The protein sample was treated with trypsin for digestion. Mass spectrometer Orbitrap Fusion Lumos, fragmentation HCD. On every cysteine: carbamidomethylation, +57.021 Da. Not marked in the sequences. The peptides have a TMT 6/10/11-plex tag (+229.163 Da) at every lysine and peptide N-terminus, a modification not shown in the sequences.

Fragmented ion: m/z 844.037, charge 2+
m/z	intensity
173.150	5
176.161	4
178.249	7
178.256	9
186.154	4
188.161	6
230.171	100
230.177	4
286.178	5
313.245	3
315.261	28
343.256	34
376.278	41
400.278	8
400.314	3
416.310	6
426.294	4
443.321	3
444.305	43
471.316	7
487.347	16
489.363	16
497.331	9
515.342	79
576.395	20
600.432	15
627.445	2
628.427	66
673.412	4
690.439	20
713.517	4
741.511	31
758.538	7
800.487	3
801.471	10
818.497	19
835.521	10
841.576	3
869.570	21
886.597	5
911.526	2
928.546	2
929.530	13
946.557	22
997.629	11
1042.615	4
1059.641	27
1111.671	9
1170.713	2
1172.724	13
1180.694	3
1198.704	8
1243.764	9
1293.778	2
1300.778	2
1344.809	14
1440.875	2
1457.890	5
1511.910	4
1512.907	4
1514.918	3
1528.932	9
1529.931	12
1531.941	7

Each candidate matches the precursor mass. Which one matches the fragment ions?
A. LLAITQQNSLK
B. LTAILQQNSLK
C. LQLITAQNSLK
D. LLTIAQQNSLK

It's B: LTAILQQNSLK. Count the b and y ions that match: 13 for A, 19 for B, 12 for C and 13 for D.

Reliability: high
Identified fragments: {"tag ion": 230.171, "int. TAI": 286.178, "a1": 315.261, "b1": 343.256, "y1": 376.278, "a2": 416.310, "b2-H2O": 426.294, "b2": 444.305, "a3": 487.347, "y2": 489.363, "b3-H2O": 497.331, "b3": 515.342, "y3": 576.395, "a4": 600.432, "b4": 628.427, "y4-NH3": 673.412, "y4": 690.439, "a5": 713.517, "b5": 741.511, "y5-H2O": 800.487, "y5-NH3": 801.471, "y5": 818.497, "p-NH3²⁺": 835.521, "a6": 841.576, "b6": 869.570, "y6-H2O": 928.546, "y6-NH3": 929.530, "y6": 946.557, "b7": 997.629, "y7-NH3": 1042.615, "y7": 1059.641, "b8": 1111.671, "a9": 1170.713, "y8": 1172.724, "b9-H2O": 1180.694, "b9": 1198.704, "y9": 1243.764, "b10-H2O": 1293.778, "y10": 1344.809}